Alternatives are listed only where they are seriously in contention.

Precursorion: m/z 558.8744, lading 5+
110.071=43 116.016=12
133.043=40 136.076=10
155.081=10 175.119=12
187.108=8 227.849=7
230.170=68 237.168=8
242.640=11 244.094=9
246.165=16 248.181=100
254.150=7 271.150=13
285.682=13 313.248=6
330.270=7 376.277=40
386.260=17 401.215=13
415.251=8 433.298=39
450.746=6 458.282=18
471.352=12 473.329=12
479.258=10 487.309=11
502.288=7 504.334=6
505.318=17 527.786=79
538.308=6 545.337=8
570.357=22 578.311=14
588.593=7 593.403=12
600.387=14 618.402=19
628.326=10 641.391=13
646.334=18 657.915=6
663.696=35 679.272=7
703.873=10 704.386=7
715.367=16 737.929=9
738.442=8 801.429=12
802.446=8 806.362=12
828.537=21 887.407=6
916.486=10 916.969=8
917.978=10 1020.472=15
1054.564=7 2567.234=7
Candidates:
#1 [TMT6plex]-GQSGSC[Carbamidomethyl]VDVNEC[Carbamidomethyl]LTPGVC[Carbamidomethyl]AHGK[TMT6plex] (99%)
Mods: a TMT 6/10/11-plex tag on the N-terminus, carbamidomethylation on C6, carbamidomethylation on C12, carbamidomethylation on C18 and a TMT 6/10/11-plex tag on K22; Error: +2.0 ppm; Intensity explained: 47%; Cleavages seen: 14 of 21; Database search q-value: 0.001; From protein: Latent-transforming growth factor beta-binding protein 2 (LTBP2, Q14767); Stretches of unproven order: G1-Q2, G4-S5, V7-D8, V9-L13
Matched peaks:
- y1 +K[TMT6plex], 376.277
- y2 +G, 433.298
- y3 +H, 570.357
- y3++, 285.682
- y4 +A, 641.391
- y5 +C[Carbamidomethyl], 801.429
- y5++, 401.215
- y6++ +V, 450.746
- y7++ +G, 479.258
- y8 +P, 1054.564
- y8++, 527.786
- y9++ +T, 578.311
- b2 +[TMT6plex]-GQ, 415.251
- b3 +S, 502.288
- b5 +GS, 646.334
- b6 +C[Carbamidomethyl], 806.362
- b8 +VD, 1020.472
- b5-H2O, 628.326
- int(PGV), 254.150
- imm(H), 110.071
- imm(C(cam)), 133.043
- cleaved tag, 230.170

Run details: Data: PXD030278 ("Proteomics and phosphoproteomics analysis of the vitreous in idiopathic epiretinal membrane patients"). Derived from Homo sapiens. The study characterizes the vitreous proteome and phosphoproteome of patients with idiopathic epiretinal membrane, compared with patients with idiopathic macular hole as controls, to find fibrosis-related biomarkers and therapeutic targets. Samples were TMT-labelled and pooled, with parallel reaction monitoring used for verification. Experimental condition: material: vitreous humor. Digestion was done with trypsin. Acquisition: HCD on Orbitrap Exploris 480.